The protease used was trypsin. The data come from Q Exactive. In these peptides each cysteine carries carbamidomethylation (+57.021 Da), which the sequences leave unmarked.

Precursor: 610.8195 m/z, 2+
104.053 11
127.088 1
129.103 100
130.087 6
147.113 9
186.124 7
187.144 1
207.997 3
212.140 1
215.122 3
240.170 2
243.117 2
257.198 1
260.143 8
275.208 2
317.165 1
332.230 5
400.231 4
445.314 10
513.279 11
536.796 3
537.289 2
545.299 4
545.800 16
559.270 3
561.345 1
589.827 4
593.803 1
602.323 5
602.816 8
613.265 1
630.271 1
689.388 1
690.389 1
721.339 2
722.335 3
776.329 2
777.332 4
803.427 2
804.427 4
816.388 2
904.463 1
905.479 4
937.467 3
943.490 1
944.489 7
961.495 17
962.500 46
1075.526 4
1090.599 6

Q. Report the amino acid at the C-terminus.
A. K, lysine.

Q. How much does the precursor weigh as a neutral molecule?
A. Neutral mass: 1219.624 Da; formula: (m/z − 1.00728) × 2.

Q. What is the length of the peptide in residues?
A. The peptide has 11 residues.

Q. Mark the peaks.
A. 147.11 is y1 | 275.21 is y2 | 332.23 is y3 | 445.31 is y4 | 689.39 is y6 | 803.43 is y7 | 961.50 is y9 | 545.30 is y10++ | 260.14 is b2 | 317.17 is b3 | 776.33 is b7 | 129.10 is y1-H2O | 130.09 is y1-NH3 | 257.20 is y2-H2O | 943.49 is y9-H2O | 243.12 is b2-NH3 | 104.05 is immonium M

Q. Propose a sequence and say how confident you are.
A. MKGTNEDLGKK (prob. 99%)

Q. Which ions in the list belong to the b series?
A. b2, b3 and b7.